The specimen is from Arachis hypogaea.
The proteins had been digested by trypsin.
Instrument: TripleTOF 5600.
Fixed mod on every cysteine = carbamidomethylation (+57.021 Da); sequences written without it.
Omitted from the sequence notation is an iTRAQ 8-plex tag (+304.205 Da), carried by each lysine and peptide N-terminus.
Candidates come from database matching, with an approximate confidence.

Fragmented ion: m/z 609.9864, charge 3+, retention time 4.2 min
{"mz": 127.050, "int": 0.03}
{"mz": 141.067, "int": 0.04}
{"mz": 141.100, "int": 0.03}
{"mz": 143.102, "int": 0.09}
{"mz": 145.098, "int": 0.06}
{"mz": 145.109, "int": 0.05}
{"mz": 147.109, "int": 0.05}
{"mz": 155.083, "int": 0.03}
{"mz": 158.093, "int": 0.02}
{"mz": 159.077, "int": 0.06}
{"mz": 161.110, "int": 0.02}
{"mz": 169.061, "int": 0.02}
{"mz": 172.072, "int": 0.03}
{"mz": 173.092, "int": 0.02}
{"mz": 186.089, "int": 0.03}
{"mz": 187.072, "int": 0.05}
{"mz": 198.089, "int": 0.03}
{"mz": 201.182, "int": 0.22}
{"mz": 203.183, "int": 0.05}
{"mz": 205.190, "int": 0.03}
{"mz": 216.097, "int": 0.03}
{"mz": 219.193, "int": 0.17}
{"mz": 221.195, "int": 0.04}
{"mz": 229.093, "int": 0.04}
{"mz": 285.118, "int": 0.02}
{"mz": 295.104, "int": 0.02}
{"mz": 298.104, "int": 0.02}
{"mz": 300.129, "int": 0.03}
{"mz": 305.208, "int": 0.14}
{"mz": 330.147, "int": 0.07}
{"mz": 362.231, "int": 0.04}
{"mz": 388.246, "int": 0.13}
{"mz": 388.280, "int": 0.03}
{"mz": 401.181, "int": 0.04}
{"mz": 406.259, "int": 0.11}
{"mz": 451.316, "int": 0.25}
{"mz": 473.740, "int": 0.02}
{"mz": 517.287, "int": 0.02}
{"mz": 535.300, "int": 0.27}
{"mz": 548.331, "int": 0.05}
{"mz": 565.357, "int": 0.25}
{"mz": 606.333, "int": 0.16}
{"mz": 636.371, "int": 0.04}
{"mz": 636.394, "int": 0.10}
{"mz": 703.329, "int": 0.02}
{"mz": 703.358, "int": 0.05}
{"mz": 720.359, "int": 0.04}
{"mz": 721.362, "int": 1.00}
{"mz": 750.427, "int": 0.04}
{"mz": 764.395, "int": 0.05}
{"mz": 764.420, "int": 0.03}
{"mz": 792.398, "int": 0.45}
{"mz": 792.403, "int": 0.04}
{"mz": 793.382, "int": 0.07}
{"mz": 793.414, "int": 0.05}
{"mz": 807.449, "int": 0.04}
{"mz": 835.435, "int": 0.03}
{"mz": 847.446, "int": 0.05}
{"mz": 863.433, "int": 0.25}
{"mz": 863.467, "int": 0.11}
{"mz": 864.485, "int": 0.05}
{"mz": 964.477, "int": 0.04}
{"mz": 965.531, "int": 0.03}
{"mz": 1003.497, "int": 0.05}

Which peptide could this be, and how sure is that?
TEADAATGGNANK (firm, 99%)

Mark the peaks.
b4	721.362
b2	535.300
b6	863.433
y2	565.357
y1	451.316
b3	606.333
tag ion	305.208
b1	406.259
y3	636.394
int TG	159.077
y2-NH3	548.331
y6	864.485
y6-NH3	847.446
int AD	187.072
b4-H2O	703.358
b8-H2O	1003.497
y5	807.449
int GGN	229.093
int TG-H2O	141.067
b5	792.403
y4	750.427
b7	964.477
a6	835.435
y7	965.531
int GN	172.072
int NAN	300.129
int TGG	216.097
b2-H2O	517.287
y12-NH3^2	703.329
int AT	173.092